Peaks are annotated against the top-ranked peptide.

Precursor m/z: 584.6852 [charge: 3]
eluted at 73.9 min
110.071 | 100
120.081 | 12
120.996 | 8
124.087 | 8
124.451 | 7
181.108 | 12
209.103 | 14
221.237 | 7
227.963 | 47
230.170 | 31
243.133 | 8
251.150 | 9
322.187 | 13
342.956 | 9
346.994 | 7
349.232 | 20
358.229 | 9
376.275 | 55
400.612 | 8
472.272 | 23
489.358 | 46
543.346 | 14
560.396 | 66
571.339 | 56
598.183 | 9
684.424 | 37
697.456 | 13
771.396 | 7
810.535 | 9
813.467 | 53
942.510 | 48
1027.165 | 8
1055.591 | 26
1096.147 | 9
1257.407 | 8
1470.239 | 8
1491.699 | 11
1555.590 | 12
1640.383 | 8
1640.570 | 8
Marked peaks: [(110.071, "imm. H"), (181.108, "internal-HA-28"), (209.103, "internal-HA"), (230.170, "cleaved tag"), (243.133, "internal-LE"), (251.150, "internal-LH"), (322.187, "internal-LHA"), (349.232, "y_4^2"), (358.229, "b_2"), (376.275, "y_1"), (472.272, "b_3"), (489.358, "y_2"), (543.346, "a_4"), (560.396, "y_3"), (571.339, "b_4"), (684.424, "b_5"), (697.456, "y_4"), (810.535, "y_5"), (813.467, "b_6"), (942.510, "b_7"), (1055.591, "b_8")]
Putative IDs:
1. [TMT6plex]-GANVLEELHAIK[TMT6plex] [99%]
Elemental formula: C73[13C]8H136N18[15N]2O22; Calculated monoisotopic mass: 1751.0347 Da; Intensity explained: 76%; Bond coverage: 10 of 11; Stretches of unproven order: G1-A2

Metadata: Organism: Drosophila melanogaster. Sample conditions: material: embryos; time: 18-24 h after egg laying; extract: anti-HA immunoprecipitation; mixed conditions: BRWD3-HA IP and Oregon-R control IP, 3 replicates each. Proteins were subjected to digestion with trypsin. Precursors were fragmented using HCD; instrument: Orbitrap Fusion.